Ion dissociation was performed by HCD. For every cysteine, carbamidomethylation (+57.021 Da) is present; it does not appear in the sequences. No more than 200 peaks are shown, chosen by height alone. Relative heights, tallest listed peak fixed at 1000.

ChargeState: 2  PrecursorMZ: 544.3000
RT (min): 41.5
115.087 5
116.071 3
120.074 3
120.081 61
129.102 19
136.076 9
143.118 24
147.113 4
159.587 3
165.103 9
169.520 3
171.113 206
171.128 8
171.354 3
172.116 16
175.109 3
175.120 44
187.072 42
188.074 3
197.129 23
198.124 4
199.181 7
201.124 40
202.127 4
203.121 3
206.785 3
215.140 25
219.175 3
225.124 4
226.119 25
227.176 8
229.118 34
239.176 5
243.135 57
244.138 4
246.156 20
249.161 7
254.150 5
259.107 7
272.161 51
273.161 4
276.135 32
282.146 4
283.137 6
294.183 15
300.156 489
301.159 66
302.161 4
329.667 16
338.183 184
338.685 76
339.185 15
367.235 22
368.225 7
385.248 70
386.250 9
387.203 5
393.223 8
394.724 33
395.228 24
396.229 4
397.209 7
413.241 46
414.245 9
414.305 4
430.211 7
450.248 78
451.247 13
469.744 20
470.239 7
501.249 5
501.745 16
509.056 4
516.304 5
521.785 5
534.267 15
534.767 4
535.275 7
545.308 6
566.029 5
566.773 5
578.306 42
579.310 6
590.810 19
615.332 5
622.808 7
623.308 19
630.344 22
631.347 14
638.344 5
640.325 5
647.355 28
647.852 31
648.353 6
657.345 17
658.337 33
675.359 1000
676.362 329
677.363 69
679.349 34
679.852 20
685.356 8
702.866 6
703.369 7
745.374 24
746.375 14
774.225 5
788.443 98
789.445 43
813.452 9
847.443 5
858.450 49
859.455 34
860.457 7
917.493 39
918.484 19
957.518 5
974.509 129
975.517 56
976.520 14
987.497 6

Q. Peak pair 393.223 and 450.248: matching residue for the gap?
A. Observed difference: 57.025. Matching residue: glycine (G). Residue mass: 57.021.

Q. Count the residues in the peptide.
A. 10 residues.

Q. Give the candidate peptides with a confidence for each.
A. LGELPQGFAR (prob. 99%)

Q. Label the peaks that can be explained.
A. 120.081 = F immonium, 143.118 = a2, 171.113 = b2, 172.116 = b2+i, 175.120 = y1, 187.072 = GE internal, 188.074 = GE internal+i, 198.124 = PQ-CO internal, 215.140 = EL-CO internal, 225.124 = EL-H2O internal, 226.119 = PQ internal, 243.135 = EL internal, 244.138 = EL internal+i, 246.156 = y2, 272.161 = a3, 276.135 = GFA internal, 282.146 = b3-H2O, 300.156 = b3, 301.159 = b3+i, 302.161 = b3+2i, 329.667 = y6-NH3²⁺, 338.183 = y6²⁺, 338.685 = y6²⁺+i, 339.185 = y6²⁺+2i, 385.248 = a4, 386.250 = a4+i, 393.223 = y3, 394.724 = y7²⁺, 395.228 = y7²⁺+i, 396.229 = LPQG internal, 397.209 = GELP internal, 413.241 = b4, 414.245 = b4+i, 430.211 = PQGF internal, 450.248 = y4, 451.247 = y4+i, 501.249 = PQGFA internal, 578.306 = y5, 579.310 = y5+i, 658.337 = y6-NH3, 675.359 = y6, 676.362 = y6+i, 677.363 = y6+2i, 788.443 = y7, 789.445 = y7+i, 917.493 = y8, 974.509 = y9, 975.517 = y9+i, 976.520 = y9+2i

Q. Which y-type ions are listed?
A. y1, y2, y3, y4, y5, y6, y7, y8 and y9.

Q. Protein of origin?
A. Rab GDP dissociation inhibitor alpha (GDI1, P31150), residues 231 to 240 (not unique: other genes encoding it, 1).

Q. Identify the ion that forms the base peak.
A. It is y6 at m/z 675.359: the last 6 residues (PQGFAR), charge 1+.